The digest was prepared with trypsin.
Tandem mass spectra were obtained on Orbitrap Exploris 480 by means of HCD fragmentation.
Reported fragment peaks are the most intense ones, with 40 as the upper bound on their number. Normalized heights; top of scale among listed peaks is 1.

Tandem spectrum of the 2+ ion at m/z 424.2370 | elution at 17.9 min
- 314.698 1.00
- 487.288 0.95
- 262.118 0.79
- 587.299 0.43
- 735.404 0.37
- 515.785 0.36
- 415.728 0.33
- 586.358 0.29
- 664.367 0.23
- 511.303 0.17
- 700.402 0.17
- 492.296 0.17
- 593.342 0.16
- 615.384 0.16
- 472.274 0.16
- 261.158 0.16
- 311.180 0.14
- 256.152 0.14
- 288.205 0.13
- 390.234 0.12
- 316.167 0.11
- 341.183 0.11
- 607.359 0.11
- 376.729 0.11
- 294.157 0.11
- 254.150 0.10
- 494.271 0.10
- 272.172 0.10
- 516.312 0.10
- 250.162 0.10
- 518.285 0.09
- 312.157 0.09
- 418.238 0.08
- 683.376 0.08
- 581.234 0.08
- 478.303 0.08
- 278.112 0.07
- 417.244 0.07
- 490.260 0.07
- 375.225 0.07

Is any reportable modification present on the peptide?
No modifications to list.

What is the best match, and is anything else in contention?
FNVPGVSK (99%)

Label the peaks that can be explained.
| m/z | ion |
|---|---|
| 254.150 | int(VPG) |
| 262.118 | b2 |
| 341.183 | int(PGVS) |
| 390.234 | y4 |
| 415.728 | prec-NH3++ |
| 487.288 | y5 |
| 586.358 | y6 |
| 683.376 | y7-NH3 |
| 700.402 | y7 |

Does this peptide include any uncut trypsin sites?
Missed sites: 0.

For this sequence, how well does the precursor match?
The error is -0.6 ppm, given a calculated m/z of 424.2373.

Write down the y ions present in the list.
y4, y5, y6 and y7.

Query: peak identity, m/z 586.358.
m/z 586.358 represents y6, namely the last 6 residues (VPGVSK), charge 1+.